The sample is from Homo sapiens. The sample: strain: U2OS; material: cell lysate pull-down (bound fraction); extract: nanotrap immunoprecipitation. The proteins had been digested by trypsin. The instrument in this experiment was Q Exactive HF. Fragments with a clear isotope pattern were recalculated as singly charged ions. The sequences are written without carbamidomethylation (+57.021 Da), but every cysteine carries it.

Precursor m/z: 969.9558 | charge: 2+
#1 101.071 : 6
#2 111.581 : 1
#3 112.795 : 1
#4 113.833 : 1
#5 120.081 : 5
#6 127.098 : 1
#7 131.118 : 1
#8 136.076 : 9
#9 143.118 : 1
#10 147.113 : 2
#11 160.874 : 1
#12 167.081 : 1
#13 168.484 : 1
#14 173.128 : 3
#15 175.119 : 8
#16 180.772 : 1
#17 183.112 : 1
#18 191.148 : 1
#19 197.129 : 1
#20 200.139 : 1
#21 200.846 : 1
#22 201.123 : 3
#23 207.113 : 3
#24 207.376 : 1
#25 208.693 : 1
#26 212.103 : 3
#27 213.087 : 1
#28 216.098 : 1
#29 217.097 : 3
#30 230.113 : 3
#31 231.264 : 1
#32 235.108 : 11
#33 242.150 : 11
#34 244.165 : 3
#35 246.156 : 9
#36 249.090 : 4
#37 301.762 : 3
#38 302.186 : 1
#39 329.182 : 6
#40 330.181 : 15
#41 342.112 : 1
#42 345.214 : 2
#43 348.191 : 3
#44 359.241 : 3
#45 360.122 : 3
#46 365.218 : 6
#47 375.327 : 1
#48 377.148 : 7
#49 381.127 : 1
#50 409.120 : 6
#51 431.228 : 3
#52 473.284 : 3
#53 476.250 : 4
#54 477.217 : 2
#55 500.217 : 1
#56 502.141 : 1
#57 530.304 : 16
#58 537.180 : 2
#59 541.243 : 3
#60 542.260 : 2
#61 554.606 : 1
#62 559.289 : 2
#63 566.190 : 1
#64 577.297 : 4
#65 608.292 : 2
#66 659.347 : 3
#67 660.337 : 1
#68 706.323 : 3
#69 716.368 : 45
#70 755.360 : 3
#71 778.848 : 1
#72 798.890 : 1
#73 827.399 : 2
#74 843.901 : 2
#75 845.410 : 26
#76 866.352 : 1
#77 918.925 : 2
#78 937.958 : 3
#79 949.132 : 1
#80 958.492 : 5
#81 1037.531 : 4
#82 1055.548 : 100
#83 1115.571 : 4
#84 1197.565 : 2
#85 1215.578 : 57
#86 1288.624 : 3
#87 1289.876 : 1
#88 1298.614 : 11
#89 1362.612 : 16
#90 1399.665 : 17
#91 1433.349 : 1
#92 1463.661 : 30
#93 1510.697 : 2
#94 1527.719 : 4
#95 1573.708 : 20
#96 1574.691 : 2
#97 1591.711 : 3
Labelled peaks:
175.12,y1
246.16,y2
359.24,y3
473.28,y4
530.30,y5
659.35,y6
716.37,y7
845.41,y8
958.49,y9
1055.55,y10
1215.58,y11
608.29,y11++
1362.61,y12
1463.66,y13
1591.71,y14
235.11,b2
348.19,b3
476.25,b4
577.30,b5
827.40,y8-H2O
1037.53,y10-H2O
1197.57,y11-H2O
1298.61,y12-CH4SO
1399.67,y13-CH4SO
1527.72,y14-CH4SO
1573.71,y14-H2O
1574.69,y14-NH3
843.90,y15-H2O++
217.10,b2-H2O
330.18,b3-H2O
559.29,b5-H2O
660.34,b6-CH4SO
706.32,b6-H2O
866.35,b7-H2O
207.11,a2
937.96,precursor-CH4SO++
173.13,int. SI-CO
183.11,int. SI-H2O
201.12,int. SI
212.10,int. QT-H2O
230.11,int. QT
242.15,int. IQ
249.09,int. TM[+15.9949]
329.18,int. SIQ
377.15,int. QTM[+15.9949]
409.12,int. TM[+15.9949]C
500.22,int. CPIE
537.18,int. QTM[+15.9949]C
101.07,imm(Q)
120.08,imm(F)
Ranking:
* FSIQTM[+15.9949]CPIEGEGNIAR: 0.99
PTMs: oxidation on M6
Chemical formula: C81H131N23O28S2
Error: -0.3 ppm
Cleavages seen: 15 of 16
Protein's organism: Homo sapiens
Residues the ladder does not order: F1-S2